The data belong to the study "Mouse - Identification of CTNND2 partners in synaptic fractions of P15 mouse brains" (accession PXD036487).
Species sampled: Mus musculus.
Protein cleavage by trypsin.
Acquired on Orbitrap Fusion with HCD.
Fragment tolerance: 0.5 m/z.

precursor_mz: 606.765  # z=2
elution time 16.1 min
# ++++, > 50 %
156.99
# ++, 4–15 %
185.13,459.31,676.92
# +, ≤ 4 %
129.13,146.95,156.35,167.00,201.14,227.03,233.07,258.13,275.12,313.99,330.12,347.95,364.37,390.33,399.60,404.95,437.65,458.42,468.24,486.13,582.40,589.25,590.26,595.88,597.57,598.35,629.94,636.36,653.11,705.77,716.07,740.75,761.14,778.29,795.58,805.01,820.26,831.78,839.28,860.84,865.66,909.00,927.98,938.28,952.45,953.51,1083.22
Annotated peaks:
459.31: y4+
952.45: y9+
653.11: b6+
146.95: y1+
129.13: y1-H2O+
233.07: a2+
953.51: y9+ isotope
Likeliest peptide: EMSSSMTPSQK
Probability: 0.90
Elemental formula: C47H81N13O20S2
Theoretical neutral mass: 1211.5162 Da
Cleavages seen: 4 of 10
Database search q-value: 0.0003
Protein: Semaphorin-3A (Sema3a, O08665)
Protein positions: 691-701
Order not fixed by the main ion series: E1-M2, S3-M6, P8-Q10